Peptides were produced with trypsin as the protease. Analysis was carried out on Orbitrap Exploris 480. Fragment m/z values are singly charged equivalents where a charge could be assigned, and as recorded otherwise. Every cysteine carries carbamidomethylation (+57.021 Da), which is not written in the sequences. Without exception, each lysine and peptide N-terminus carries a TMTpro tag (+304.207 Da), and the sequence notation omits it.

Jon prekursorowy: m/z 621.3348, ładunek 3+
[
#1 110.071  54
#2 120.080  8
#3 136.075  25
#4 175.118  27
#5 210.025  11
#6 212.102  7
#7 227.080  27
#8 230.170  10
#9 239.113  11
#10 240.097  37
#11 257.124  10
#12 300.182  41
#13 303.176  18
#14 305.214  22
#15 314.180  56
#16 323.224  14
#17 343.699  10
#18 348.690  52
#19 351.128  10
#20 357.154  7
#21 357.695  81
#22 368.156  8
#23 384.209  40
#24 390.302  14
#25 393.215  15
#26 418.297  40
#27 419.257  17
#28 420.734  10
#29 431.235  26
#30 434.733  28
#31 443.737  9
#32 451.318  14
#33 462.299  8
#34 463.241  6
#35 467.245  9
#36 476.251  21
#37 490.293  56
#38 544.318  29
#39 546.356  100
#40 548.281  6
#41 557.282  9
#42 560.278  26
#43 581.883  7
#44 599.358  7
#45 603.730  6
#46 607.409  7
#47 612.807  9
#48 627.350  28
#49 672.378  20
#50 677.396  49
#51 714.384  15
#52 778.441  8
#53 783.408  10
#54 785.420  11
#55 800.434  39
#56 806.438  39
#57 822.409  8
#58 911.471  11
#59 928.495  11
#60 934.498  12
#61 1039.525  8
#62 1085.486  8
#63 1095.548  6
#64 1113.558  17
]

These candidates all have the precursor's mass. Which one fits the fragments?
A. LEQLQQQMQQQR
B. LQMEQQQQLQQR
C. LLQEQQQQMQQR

Option B. Matched b and y ions by option: 4 for A, 12 for B and 4 for C.

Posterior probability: 99%
Fragment assignments: 175.118 -> y1 | 303.176 -> y2 | 305.214 -> whole tag | 390.302 -> a1 | 418.297 -> b1 | 431.235 -> y3 | 544.318 -> y4 | 546.356 -> b2 | 672.378 -> y5 | 677.396 -> b3 | 778.441 -> a4 | 783.408 -> y6-NH3 | 800.434 -> y6 | 806.438 -> b4 | 911.471 -> y7-NH3 | 928.495 -> y7 | 934.498 -> b5 | 1039.525 -> y8-NH3